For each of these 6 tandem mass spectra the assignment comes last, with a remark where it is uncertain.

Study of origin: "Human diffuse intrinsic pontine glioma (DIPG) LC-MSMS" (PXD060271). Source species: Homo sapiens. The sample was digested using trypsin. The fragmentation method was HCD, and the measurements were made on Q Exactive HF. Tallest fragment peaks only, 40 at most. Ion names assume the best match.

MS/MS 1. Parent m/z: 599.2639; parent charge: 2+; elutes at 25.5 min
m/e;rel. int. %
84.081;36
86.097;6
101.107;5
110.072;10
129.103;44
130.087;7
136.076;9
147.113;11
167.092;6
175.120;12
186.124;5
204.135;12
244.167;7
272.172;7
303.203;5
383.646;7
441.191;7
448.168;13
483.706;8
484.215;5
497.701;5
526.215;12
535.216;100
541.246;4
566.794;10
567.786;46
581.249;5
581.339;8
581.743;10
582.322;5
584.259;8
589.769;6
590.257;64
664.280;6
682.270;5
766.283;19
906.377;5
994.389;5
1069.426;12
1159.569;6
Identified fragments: nothing assigned
Matches: unassigned

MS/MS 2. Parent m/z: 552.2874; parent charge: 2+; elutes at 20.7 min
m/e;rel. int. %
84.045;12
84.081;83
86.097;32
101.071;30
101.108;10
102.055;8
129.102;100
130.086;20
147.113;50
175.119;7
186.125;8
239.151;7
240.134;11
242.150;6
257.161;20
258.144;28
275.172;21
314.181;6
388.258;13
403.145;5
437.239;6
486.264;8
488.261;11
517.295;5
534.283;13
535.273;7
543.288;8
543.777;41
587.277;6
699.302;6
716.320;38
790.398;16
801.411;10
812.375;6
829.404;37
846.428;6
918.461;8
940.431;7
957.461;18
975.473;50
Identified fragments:
84.045	immonium E-H2O
84.081	immonium K-NH3
86.097	immonium L/I
101.071	immonium Q
101.108	a1
102.055	immonium E
129.102	y1-H2O
130.086	y1-NH3
147.113	y1
186.125	b2
242.150	internal IQ
257.161	y2-H2O
258.144	y2-NH3
275.172	y2
314.181	b3
388.258	y3
403.145	internal SE(cam)E
517.295	y4
543.288	precursor-H2O++
543.777	precursor-NH3++
587.277	b5
699.302	b6-NH3
716.320	b6
790.398	y6
801.411	a7
812.375	b7-NH3
829.404	b7
918.461	y7
940.431	b8-NH3
957.461	b8
975.473	y8
Matches:
  KGQSE(cam)EIQK	70%
  something unlisted	30%

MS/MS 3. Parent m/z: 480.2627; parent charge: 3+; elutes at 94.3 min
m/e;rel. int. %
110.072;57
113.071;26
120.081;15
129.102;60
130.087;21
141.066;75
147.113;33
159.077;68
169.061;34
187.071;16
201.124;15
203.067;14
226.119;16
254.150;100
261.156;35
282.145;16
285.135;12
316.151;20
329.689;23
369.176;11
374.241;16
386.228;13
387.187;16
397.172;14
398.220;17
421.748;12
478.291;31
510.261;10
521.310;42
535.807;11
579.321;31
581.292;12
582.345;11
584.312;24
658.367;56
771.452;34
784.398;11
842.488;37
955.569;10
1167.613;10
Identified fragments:
110.072	immonium H
120.081	immonium F
129.102	y1-H2O
130.087	y1-NH3
141.066	a2
147.113	y1
169.061	b2
201.124	internal LS
203.067	internal SD
254.150	a3
261.156	y2
282.145	b3
285.135	internal HF
316.151	internal LSD
329.689	y5++
369.176	b4
374.241	y3
386.228	y6++
387.187	internal ALSD
398.220	internal LHF
421.748	y7++
478.291	y8++
521.310	y4
535.807	y9++
579.321	y10++
658.367	y5
771.452	y6
842.488	y7
955.569	y8
Matches:
  D(-h2o)ALSDLALHFLNK	85%
  something unlisted	15%

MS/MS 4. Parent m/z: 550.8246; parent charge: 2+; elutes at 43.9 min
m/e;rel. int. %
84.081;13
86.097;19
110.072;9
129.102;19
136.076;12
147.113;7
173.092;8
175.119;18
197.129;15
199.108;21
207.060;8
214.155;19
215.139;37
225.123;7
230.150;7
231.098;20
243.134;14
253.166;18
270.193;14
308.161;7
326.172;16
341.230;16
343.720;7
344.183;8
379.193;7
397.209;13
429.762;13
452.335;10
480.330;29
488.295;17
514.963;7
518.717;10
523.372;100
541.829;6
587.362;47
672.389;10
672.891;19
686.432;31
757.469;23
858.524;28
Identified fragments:
86.097	immonium L/I
173.092	internal TA
175.119	y1
215.139	a2
225.123	b2-H2O
243.134	b2
326.172	b3-H2O
343.720	y5++
344.183	b3
397.209	b4-H2O
429.762	y7++
488.295	y3
587.362	y4
686.432	y5
757.469	y6
858.524	y7
Matches:
  ELTAVVQK(cam)R	75%
  something unlisted	25%

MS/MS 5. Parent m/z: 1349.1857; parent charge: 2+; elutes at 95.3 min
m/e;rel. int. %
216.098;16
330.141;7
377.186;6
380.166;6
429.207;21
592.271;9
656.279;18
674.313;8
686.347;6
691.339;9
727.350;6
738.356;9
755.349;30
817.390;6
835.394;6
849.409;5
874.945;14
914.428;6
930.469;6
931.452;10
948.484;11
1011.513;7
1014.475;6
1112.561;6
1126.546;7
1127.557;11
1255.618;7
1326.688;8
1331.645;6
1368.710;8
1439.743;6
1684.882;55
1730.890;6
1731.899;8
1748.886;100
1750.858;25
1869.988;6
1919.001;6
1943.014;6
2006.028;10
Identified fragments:
216.098	b2
330.141	b3
429.207	b4
592.271	b5
674.313	b6-NH3
691.339	b6
817.390	b8-H2O
835.394	b8
874.945	y15++
930.469	b9-H2O
931.452	b9-NH3
948.484	b9
1011.513	y8
1126.546	y9
1127.557	y9 M+1
1439.743	y12
1684.882	y15-CH4SO
1730.890	y15-H2O
1731.899	y15-H2O M+1
1748.886	y15
1919.001	y17
2006.028	y18
Matches:
  NTNVYVSGLPPDITVDEFIQLM(ox)SK with an M+1 precursor	90%

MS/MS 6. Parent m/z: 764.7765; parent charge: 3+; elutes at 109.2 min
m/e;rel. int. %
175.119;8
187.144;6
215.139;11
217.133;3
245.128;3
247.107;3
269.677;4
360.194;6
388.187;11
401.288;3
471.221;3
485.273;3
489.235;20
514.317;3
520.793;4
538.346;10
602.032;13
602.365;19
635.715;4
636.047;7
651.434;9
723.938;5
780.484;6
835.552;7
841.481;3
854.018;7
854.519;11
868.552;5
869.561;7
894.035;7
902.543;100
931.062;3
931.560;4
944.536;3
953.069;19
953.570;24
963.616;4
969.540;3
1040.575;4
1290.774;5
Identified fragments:
175.119	y1
187.144	internal IT-CO
215.139	internal IT
217.133	internal PF-CO
245.128	internal PF
247.107	a2
269.677	y4++
360.194	a3
388.187	b3
401.288	y3
471.221	b4-H2O
489.235	b4
514.317	internal PFIR
538.346	y4
635.715	y16+++
636.047	y16+++ M+1
651.434	y5
723.938	y12++
780.484	y13++
835.552	y7
854.018	y14++
854.519	y14++ M+1
894.035	y15-NH3++
902.543	y15++
953.069	y16++
953.570	y16++ M+1
963.616	y8
1290.774	y11
Matches:
  (pyro)-EYITPFIRPVMQALLHIIR	70%
  something unlisted	30%